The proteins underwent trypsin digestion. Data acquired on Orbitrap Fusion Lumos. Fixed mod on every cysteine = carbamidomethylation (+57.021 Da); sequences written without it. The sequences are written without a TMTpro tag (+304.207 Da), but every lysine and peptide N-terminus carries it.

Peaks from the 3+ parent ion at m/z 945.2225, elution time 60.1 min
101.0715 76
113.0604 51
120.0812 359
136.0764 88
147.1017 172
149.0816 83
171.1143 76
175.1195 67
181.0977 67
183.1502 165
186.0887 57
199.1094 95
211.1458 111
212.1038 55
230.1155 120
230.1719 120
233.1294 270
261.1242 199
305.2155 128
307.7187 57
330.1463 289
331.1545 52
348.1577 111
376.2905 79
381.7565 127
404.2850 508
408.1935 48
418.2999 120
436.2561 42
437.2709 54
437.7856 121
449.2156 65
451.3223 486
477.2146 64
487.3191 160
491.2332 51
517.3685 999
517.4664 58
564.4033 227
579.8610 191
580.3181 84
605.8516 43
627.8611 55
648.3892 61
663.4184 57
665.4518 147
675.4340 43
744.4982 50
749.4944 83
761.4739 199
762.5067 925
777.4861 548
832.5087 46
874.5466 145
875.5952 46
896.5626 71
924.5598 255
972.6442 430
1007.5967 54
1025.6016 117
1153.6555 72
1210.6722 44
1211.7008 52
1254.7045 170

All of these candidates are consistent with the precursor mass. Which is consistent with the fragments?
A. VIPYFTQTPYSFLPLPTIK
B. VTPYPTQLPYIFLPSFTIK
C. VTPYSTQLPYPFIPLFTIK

Option A, VIPYFTQTPYSFLPLPTIK.

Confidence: 99%
Peak annotations: 517.37 -> b2; 762.51 -> y4; 777.49 -> b4; 404.29 -> b1; 451.32 -> y1; 972.64 -> y6; 120.08 -> Imm-F; 330.15 -> int PYS-18; 233.13 -> int PY-28; 924.56 -> b5; 564.40 -> y2; 261.12 -> int PY; 1254.70 -> b8; 183.15 -> int IP-28; 665.45 -> y3; 305.22 -> intact tag; 381.76 -> y4(2+); 230.12 -> int TQ; 1025.60 -> b6; 348.16 -> int PYS; 211.15 -> int IP; 199.11 -> int TP; 136.08 -> Imm-Y; 749.49 -> a4; 376.29 -> a1; 171.11 -> int TP-28; 101.07 -> Imm-Q; 1153.66 -> b7; 896.56 -> a5; 181.10 -> int TP-18; 212.10 -> int TQ-18; 1007.60 -> b6-18; 744.50 -> y4-18; 408.19 -> int PYF; 875.60 -> y5